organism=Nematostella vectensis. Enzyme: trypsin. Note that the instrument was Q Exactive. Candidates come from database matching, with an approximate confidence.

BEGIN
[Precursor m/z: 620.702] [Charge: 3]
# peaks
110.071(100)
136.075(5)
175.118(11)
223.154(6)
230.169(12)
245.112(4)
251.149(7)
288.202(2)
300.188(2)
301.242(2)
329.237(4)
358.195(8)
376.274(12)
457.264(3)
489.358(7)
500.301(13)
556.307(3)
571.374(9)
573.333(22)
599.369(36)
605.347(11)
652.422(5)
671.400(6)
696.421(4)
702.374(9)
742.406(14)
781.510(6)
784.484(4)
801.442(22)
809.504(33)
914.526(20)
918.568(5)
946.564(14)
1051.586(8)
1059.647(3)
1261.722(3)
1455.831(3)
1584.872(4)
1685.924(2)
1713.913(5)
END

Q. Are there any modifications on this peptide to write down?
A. Yes, this peptide carries a TMT 6/10/11-plex tag on the N-terminus.

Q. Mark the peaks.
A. 175.118 (y1 +R), 288.202 (y2 +L), 573.333 (y5 +PST), 702.374 (y6 +E), 801.442 (y7 +V), 914.526 (y8 +L), 1051.586 (y9 +H), 1261.722 (y11 +PL), 329.237 (b1 +[+229.1629]-V), 500.301 (b3 +NG), 599.369 (b4 +V), 696.421 (b5 +P), 809.504 (b6 +L), 946.564 (b7 +H), 1059.647 (b8 +L), 556.307 (y5-17), 301.242 (a1), 571.374 (a4), 781.510 (a6), 918.568 (a7), 223.154 (int(LH-28)), 251.149 (int(LH)), 110.071 (Imm-H), 230.169 (tag ion)

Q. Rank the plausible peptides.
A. [+229.1629]-VNGVPLHLVEPSTLR [very strong, 99%]